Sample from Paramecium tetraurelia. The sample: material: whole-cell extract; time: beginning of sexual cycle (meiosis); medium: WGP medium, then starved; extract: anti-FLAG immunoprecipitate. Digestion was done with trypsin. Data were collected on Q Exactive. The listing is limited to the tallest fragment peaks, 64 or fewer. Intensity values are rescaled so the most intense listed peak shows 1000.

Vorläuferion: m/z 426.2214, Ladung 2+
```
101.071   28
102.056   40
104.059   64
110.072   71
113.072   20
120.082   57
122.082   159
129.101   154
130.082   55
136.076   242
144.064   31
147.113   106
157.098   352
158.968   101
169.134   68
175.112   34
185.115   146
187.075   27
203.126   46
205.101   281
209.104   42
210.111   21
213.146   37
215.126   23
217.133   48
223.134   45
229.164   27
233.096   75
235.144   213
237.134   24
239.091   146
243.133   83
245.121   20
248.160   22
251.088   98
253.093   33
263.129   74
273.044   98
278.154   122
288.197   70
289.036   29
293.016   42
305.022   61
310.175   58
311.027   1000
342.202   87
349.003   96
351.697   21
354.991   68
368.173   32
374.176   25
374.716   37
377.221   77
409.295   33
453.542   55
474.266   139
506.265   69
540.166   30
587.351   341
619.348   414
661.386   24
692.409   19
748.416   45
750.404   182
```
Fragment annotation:
102.056,Imm-E
129.101,y1-H2O
147.113,y1
205.101,a2
233.096,b2
245.121,y4-NH3++
278.154,y2
310.175,y5++
377.221,y3
506.265,y4
619.348,y5
Best candidate: TMLEVMK
Confidence: 99%
Runners-up: none
Mods: none
Monoisotopic mass: 850.4292 Da
Error: -1.2 ppm
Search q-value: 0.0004
Precursor neutral mass: 850.428 Da
Order not shown by the fragments: T1-M2